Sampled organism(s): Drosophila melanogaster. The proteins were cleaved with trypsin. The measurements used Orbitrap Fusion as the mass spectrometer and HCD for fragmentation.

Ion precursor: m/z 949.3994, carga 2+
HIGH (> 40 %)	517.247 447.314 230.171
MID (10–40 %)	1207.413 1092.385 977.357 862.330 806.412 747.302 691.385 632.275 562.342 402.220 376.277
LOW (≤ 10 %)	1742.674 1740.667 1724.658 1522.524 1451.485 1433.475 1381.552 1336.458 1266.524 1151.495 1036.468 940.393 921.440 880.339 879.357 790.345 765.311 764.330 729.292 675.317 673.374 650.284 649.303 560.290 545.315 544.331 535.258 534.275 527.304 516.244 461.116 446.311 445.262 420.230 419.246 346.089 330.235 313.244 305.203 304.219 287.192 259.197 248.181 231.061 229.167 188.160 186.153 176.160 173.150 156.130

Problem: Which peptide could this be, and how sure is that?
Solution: {"[+229.1629]-GDDDDDDDDEDAK[+229.1629]": "99%"}

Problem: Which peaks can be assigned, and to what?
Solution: whole tag = 230.17, internal DD = 231.06, a1 = 259.20, b1 = 287.19, internal DDD = 346.09, y1 = 376.28, b2 = 402.22, y2 = 447.31, internal DDDD = 461.12, b3 = 517.25, y3-H2O = 544.33, y3-NH3 = 545.32, y3 = 562.34, b4 = 632.28, y4-H2O = 673.37, y4 = 691.39, b5-H2O = 729.29, b5 = 747.30, y5 = 806.41, b6 = 862.33, y6 = 921.44, precursor-H2O(2+) = 940.39, b7 = 977.36, y7 = 1036.47, b8 = 1092.39, y8 = 1151.50, b9 = 1207.41, y9 = 1266.52, b10 = 1336.46, y10 = 1381.55, b11-H2O = 1433.48, b11 = 1451.49, b12 = 1522.52

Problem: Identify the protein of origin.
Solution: RE64894p (CG9297, Q494H0), residues 65 to 77; it is shared, with other genes numbering 1.

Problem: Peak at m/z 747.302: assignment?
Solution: The ion at m/z 747.302 is b5, corresponding to the first 5 residues (GDDDD), charge 1+.

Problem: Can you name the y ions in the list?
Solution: y1, y2, y3, y4, y5, y6, y7, y8, y9 and y10.